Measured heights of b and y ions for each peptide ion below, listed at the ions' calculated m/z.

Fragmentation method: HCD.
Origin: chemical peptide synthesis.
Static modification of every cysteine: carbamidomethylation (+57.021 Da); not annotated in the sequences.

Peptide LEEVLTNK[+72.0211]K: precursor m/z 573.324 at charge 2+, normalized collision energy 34
147.113: 156 (y1)
243.134: 999 (b2)
338.205: 41 (y5²⁺)
347.229: 329 (y2)
372.177: 484 (b3)
461.272: 354 (y3)
471.245: 92 (b4)
562.320: 805 (y4)
584.329: 11 (b5)
675.404: 919 (y5)
774.472: 446 (y6)
903.515: 809 (y7)
1032.557: 253 (y8)

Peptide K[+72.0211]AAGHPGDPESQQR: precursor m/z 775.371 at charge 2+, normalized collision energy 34
537.278: 434 (b5)
744.363: 883 (y6)
806.379: 290 (b8)
1013.465: 999 (y9)
1207.545: 158 (y11)

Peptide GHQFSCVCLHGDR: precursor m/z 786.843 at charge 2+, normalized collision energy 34
175.119: 307 (y1)
195.088: 999 (b2)
290.146: 27 (y2)
323.146: 431 (b3)
347.167: 165 (y3)
470.215: 56 (b4)
484.226: 177 (y4)
557.247: 26 (b5)
597.310: 73 (y5)
625.774: 18 (y10²⁺)
689.803: 18 (y11²⁺)
717.277: 18 (b6)
757.341: 202 (y6)
758.333: 93 (y12²⁺)
816.346: 26 (b7)
856.409: 127 (y7)
976.376: 27 (b8)
1016.440: 194 (y8)
1089.460: 19 (b9)
1103.472: 545 (y9)
1226.519: 23 (b10)
1250.541: 725 (y10)
1378.599: 431 (y11)
1398.568: 19 (b12)

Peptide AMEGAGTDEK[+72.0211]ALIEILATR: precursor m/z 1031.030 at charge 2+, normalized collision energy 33
175.119: 251 (y1)
203.085: 238 (b2)
276.167: 182 (y2)
332.127: 44 (b3)
347.204: 401 (y3)
389.149: 106 (b4)
460.186: 47 (b5)
460.288: 462 (y4)
517.208: 23 (b6)
573.372: 372 (y5)
618.255: 27 (b7)
702.414: 772 (y6)
733.282: 31 (b8)
815.499: 622 (y7)
862.325: 30 (b9)
928.583: 689 (y8)
999.620: 999 (y9)
1062.441: 36 (b10)
1133.478: 43 (b11)
1199.736: 586 (y10)
1246.562: 38 (b12)
1328.778: 348 (y11)
1443.805: 513 (y12)
1544.853: 285 (y13)
1601.875: 673 (y14)
1672.912: 115 (y15)
1729.933: 130 (y16)
1858.976: 33 (y17)

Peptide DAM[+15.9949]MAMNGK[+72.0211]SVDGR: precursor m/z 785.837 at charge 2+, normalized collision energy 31
175.119: 402 (y1)
187.071: 124 (b2)
232.140: 568 (y2)
334.107: 999 (b3)
347.167: 294 (y3)
446.236: 128 (y4)
465.147: 272 (b4)
533.268: 282 (y5)
536.184: 159 (b5)
733.384: 34 (y6)
790.405: 213 (y7)
904.448: 330 (y8)
1035.489: 376 (y9)
1106.526: 350 (y10)
1237.566: 51 (y11)
1384.602: 21 (y12)

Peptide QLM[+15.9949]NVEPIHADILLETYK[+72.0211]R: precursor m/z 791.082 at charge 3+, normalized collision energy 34
175.119: 510 (y1)
242.150: 188 (b2)
375.235: 79 (y2)
389.185: 62 (b3)
538.298: 172 (y3)
602.297: 26 (b5)
632.803: 20 (b11²⁺)
639.346: 583 (y4)
647.356: 139 (y10²⁺)
715.886: 605 (y11²⁺)
768.389: 903 (y5)
772.428: 26 (y12²⁺)
820.954: 376 (y13²⁺)
881.473: 999 (y6)
885.475: 93 (y14²⁺)
935.009: 46 (y15²⁺)
992.031: 135 (y16²⁺)
994.557: 868 (y7)
1065.549: 108 (y17²⁺)
1107.641: 441 (y8)
1222.668: 778 (y9)
1293.705: 990 (y10)
1430.764: 368 (y11)
1543.848: 58 (y12)
1640.901: 222 (y13)
1769.943: 24 (y14)

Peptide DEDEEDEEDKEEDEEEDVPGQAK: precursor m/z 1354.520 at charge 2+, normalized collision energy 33
147.113: 24 (y1)
218.150: 69 (y2)
245.077: 120 (b2)
346.208: 38 (y3)
360.104: 44 (b3)
403.230: 98 (y4)
489.146: 78 (b4)
500.283: 999 (y5)
599.351: 165 (y6)
618.189: 61 (b5)
714.378: 41 (y7)
733.216: 36 (b6)
843.421: 18 (y8)
862.258: 24 (b7)
972.463: 25 (y9)
1101.506: 38 (y10)
1174.972: 12 (y20²⁺)
1216.533: 33 (y11)
1345.575: 17 (y12)
1363.466: 30 (b11)
1474.618: 18 (y13)
1492.508: 25 (b12)
1602.713: 26 (y14)
1607.535: 17 (b13)

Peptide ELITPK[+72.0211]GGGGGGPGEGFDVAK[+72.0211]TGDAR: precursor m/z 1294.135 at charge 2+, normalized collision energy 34
175.119: 249 (y1)
243.134: 638 (b2)
246.156: 999 (y2)
356.218: 166 (b3)
418.204: 187 (y4)
457.266: 127 (b4)
519.252: 559 (y5)
719.368: 412 (y6)
790.405: 630 (y7)
889.474: 554 (y8)
1004.501: 192 (y9)
1066.006: 855 (y22²⁺)
1116.530: 189 (y23²⁺)
1208.591: 587 (y11)
1394.655: 205 (y13)
1491.707: 550 (y14)
1548.729: 254 (y15)
1605.750: 281 (y16)
1662.772: 203 (y17)
1719.793: 142 (y18)
1776.815: 171 (y19)
1833.836: 566 (y20)

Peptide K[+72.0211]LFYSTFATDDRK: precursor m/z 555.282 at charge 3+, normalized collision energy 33
147.113: 126 (y1)
303.214: 313 (y2)
314.207: 299 (b2)
317.661: 148 (y5²⁺)
353.180: 102 (y6²⁺)
418.241: 512 (y3)
426.714: 147 (y7²⁺)
461.276: 458 (b3)
477.238: 70 (y8²⁺)
520.754: 120 (y9²⁺)
533.268: 327 (y4)
602.286: 99 (y10²⁺)
624.339: 157 (b4)
634.315: 861 (y5)
675.820: 219 (y11²⁺)
681.317: 22 (b11²⁺)
705.353: 999 (y6)
711.371: 28 (b5)
732.362: 23 (y12²⁺)
812.419: 54 (b6)
852.421: 477 (y7)
953.469: 210 (y8)
1040.501: 465 (y9)
1203.564: 100 (y10)

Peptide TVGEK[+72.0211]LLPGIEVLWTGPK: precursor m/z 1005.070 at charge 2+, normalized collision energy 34
147.113: 39 (y1)
201.123: 62 (b2)
244.166: 39 (y2)
258.145: 51 (b3)
301.187: 45 (y3)
387.187: 304 (b4)
402.235: 89 (y4)
484.277: 11 (b9²⁺)
587.304: 40 (b5)
588.314: 170 (y5)
655.379: 29 (y12²⁺)
700.388: 33 (b6)
701.398: 86 (y6)
711.416: 38 (b13²⁺)
800.466: 40 (y7)
929.509: 62 (y8)
1042.593: 20 (y9)
1099.615: 92 (y10)
1196.667: 999 (y11)
1309.751: 150 (y12)
1422.836: 82 (y13)
1622.952: 25 (y14)

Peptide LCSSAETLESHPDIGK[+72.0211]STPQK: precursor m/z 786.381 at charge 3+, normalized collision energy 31
138.089: 5 (y2²⁺)
147.113: 78 (y1)
275.171: 24 (y2)
361.154: 3 (b3)
372.224: 333 (y3)
473.272: 98 (y4)
560.304: 64 (y5)
571.806: 7 (y10²⁺)
640.336: 7 (y11²⁺)
683.852: 50 (y12²⁺)
748.373: 100 (y13²⁺)
760.420: 26 (y6)
770.851: 48 (b14²⁺)
804.915: 137 (y14²⁺)
817.441: 50 (y7)
855.439: 165 (y15²⁺)
862.398: 52 (b8)
919.960: 84 (y16²⁺)
930.525: 230 (y8)
942.936: 14 (b17²⁺)
955.479: 123 (y17²⁺)
998.995: 271 (y18²⁺)
1042.511: 999 (y19²⁺)
1045.552: 75 (y9)
1078.472: 31 (b10)
1106.015: 6 (b20²⁺)
1142.605: 408 (y10)
1279.664: 42 (y11)
1366.696: 73 (y12)
1495.739: 18 (y13)
1608.823: 4 (y14)

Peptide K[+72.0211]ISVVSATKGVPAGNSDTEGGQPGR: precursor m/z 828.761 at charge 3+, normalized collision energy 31
175.119: 265 (y1)
201.123: 52 (b3²⁺)
232.140: 65 (y2)
300.192: 99 (b5²⁺)
314.207: 182 (b2)
329.193: 811 (y3)
401.196: 42 (y8²⁺)
401.239: 35 (b3)
457.252: 75 (y4)
500.308: 90 (b4)
502.226: 34 (y10²⁺)
571.295: 355 (y6)
587.758: 18 (y12²⁺)
599.376: 201 (b5)
671.803: 999 (y14²⁺)
686.408: 85 (b6)
700.337: 147 (y7)
741.420: 14 (b15²⁺)
801.385: 383 (y8)
842.449: 15 (b17²⁺)
858.493: 18 (b8)
916.412: 197 (y9)
992.988: 14 (y21²⁺)
1003.444: 138 (y10)
1078.545: 15 (b22²⁺)
1086.038: 15 (y23²⁺)
1117.487: 104 (y11)
1142.678: 3 (b11)
1174.508: 391 (y12)
1245.545: 118 (y13)
1342.598: 950 (y14)
1441.667: 12 (y15)
1498.688: 32 (y16)

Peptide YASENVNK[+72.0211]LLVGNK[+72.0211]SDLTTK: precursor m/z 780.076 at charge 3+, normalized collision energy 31
147.113: 148 (y1)
235.108: 281 (b2)
248.160: 197 (y2)
349.208: 164 (y3)
451.182: 29 (b4)
462.292: 157 (y4)
489.730: 524 (b8²⁺)
518.269: 13 (y9²⁺)
546.272: 53 (b9²⁺)
565.225: 42 (b5)
567.804: 142 (y10²⁺)
577.319: 83 (y5)
602.814: 33 (b10²⁺)
624.346: 39 (y11²⁺)
652.348: 20 (b11²⁺)
664.351: 486 (y6)
680.859: 23 (b12²⁺)
778.337: 87 (b7)
837.938: 18 (b14²⁺)
864.467: 113 (y7)
881.455: 4 (b15²⁺)
944.523: 2 (y16²⁺)
978.453: 453 (b8)
1035.532: 999 (y9)
1091.537: 73 (b9)
1134.600: 499 (y10)
1204.621: 38 (b10)
1247.684: 263 (y11)
1360.768: 24 (y12)
1674.927: 2 (y14)